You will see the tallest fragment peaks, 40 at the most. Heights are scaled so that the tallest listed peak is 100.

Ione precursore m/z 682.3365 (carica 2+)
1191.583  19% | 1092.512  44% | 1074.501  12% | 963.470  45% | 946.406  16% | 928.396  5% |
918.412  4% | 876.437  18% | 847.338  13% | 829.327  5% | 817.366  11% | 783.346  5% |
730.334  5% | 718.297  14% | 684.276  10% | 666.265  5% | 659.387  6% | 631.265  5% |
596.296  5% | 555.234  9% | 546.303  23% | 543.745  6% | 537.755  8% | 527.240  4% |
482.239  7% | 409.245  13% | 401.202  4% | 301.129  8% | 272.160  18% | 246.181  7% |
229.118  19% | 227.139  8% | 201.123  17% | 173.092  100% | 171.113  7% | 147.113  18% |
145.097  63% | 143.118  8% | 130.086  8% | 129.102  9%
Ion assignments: y1-H2O = 129.102, y1-NH3 = 130.086, internal AV-CO = 143.118, a2 = 145.097, y1 = 147.113, internal AV = 171.113, b2 = 173.092, internal VE-CO = 201.123, internal VE = 229.118, y2 = 246.181, b3 = 272.160, internal HY = 301.129, b4 = 401.202, y3 = 409.245, y8^2 = 482.239, b6-H2O = 527.240, y9-H2O^2 = 537.755, y4 = 546.303, y10^2 = 596.296, y5 = 659.387, y7 = 876.437, y8 = 963.470, y9-H2O = 1074.501, y9 = 1092.512, y10 = 1191.583
Rank 1: TAVESGC[Carbamidomethyl]IHYVK
Match probability: 99%
Other candidates: none
Mods: carbamidomethylation on C7 | Precursor mass error: -1.3 ppm | Bond coverage: 9 of 11 | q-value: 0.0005

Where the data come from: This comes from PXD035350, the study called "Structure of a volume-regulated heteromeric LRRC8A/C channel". The study covers Homo sapiens and Mus musculus. Digestion enzyme: trypsin. MS instrument: Orbitrap Exploris 480.